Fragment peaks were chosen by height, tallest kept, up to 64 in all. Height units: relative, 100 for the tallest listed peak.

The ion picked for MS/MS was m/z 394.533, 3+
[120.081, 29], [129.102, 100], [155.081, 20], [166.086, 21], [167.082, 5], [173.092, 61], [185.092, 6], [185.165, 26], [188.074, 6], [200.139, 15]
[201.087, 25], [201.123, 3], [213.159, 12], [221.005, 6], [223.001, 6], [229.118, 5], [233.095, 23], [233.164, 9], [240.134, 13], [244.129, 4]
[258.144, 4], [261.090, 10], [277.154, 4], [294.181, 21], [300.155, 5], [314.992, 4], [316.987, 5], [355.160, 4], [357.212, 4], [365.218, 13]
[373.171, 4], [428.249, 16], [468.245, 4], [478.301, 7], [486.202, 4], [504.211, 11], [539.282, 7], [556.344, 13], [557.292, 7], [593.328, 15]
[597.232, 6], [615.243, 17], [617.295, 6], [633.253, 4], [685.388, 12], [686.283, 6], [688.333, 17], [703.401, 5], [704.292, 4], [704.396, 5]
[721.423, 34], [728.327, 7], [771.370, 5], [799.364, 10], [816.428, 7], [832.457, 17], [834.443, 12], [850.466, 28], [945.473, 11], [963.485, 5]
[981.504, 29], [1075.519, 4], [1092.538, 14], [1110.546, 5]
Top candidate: AEMEKDLAKF - 0.99
Chemical formula: C52H84N12O17S
Intensity explained: 57%
Bonds covered: 9 of 9
Organism: Homo sapiens
Stretches of unproven order: none
Ion assignments: 166.09 y1 | 294.18 y2 | 365.22 y3 | 478.30 y4 | 593.33 y5 | 721.42 y6 | 850.47 y7 | 981.50 y8 | 1110.55 y9 | 201.09 b2 | 704.29 b6 | 277.15 y2-NH3 | 704.40 y6-NH3 | 832.46 y7-H2O | 1092.54 y9-H2O | 686.28 b6-H2O | 799.36 b7-H2O | 173.09 a2 | 200.14 internal AK | 201.12 internal DL-CO | 229.12 internal DL | 233.10 internal EM-CO | 240.13 internal EK-H2O | 244.13 internal KD | 258.14 internal EK | 261.09 internal EM | 300.16 internal DLA | 355.16 internal EKD-H2O | 357.21 internal KDL | 373.17 internal EKD | 428.25 internal KDLA | 504.21 internal MEKD | 120.08 F immonium

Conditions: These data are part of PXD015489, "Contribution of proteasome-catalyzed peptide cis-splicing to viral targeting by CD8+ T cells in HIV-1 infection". This one is from Homo sapiens. Sample details: strain: C8166; material: T cell line cells; treatment: uninfected; extract: HLA class I-bound peptides (W6/32 immunoprecipitation). Undigested sample; no protease applied. Run on Orbitrap Fusion Lumos.